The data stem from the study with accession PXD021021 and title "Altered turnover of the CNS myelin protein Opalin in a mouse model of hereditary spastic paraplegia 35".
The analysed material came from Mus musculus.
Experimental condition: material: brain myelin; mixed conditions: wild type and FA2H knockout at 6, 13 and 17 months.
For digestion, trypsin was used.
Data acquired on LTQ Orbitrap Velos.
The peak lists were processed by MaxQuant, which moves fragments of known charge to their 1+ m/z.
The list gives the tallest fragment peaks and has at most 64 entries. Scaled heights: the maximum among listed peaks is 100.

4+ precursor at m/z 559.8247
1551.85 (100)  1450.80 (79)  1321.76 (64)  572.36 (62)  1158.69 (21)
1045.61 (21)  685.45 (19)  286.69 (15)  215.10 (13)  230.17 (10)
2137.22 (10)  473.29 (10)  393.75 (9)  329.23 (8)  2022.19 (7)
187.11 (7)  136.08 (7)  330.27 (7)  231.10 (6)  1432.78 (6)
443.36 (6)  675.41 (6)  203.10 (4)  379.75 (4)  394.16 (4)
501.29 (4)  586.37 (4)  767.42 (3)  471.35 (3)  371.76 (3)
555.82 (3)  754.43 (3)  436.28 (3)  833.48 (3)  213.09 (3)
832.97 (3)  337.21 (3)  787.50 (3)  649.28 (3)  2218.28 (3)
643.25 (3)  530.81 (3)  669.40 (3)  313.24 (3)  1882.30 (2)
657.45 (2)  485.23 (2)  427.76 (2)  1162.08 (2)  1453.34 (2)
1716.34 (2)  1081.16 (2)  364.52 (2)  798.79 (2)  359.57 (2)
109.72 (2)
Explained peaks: y4++ (371.76) | y5++ (436.28) | y6 (1045.61) | y7 (1158.69) | y8 (1321.76) | y9 (1450.80) | y10 (1551.85) | y11++ (832.97) | y12 (2022.19) | y13 (2137.22) | b2 (215.10) | b3 (572.36) | b3++ (286.69) | b4 (685.45) | b5++ (393.75) | y9-H2O (1432.78) | y10-H2O++ (767.42) | a2 (187.11) | int(TE-CO) (203.10) | int(TE) (231.10) | int(TEY) (394.16) | int(K(tmt)I-CO) (443.36) | int(K(tmt)I) (471.35) | int(DK(tmt)) (473.29) | immonium Y (136.08) | whole tag (230.17)
Rank 1: VDK(tmt)ITEYLC(pam)EPLRK(tmt) (confident, 99%)
Elemental formula: C95[13C]8H172N22[15N]2O28S
Monoisotopic mass: 2235.2703 Da
Error: -0.3 ppm
Explained intensity: 84%
Bonds covered: 10 of 13
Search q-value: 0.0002
Neutral mass: 2235.270 Da
Residues whose order the peaks leave open: P11-K14